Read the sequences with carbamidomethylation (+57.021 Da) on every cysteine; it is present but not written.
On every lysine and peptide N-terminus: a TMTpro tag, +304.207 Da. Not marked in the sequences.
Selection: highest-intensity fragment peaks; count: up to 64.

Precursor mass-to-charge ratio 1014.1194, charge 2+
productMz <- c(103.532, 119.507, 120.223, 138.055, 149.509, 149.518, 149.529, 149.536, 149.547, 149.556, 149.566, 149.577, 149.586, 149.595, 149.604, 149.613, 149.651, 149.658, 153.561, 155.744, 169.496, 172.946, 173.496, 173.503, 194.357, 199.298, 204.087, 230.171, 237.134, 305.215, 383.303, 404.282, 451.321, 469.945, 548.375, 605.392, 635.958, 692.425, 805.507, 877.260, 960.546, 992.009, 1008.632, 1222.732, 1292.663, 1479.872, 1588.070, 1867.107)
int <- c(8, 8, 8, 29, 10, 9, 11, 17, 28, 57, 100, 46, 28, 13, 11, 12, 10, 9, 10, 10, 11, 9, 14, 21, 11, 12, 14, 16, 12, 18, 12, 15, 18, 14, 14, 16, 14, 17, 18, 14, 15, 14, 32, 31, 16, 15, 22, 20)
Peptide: VKGDVDISGPK 0.99
Formula: C72[13C]21H158N16[15N]6O26
Theoretical neutral mass: 2026.2244 Da
Error: -0.1 ppm
Intensity explained: 22%
Cleavages seen: 7 of 10
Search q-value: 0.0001
From protein: AHNAK nucleoprotein (Ahnak, E9Q616)
Protein positions: 3035-3045
Organism: Mus musculus
Precursor neutral mass: 2026.224 Da
Interpreted peaks: whole tag (305.215), b_1 (404.282), y_1 (451.321), y_2 (548.375), y_3 (605.392), y_4 (692.425), y_5 (805.507), b_4 (1008.632), b_6 (1222.732), b_9 (1479.872)

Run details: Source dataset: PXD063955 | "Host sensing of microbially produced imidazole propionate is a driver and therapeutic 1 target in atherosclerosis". Source organism: Mus musculus. Digestion was done with trypsin. The spectra come from Orbitrap Fusion, and fragmentation was by HCD.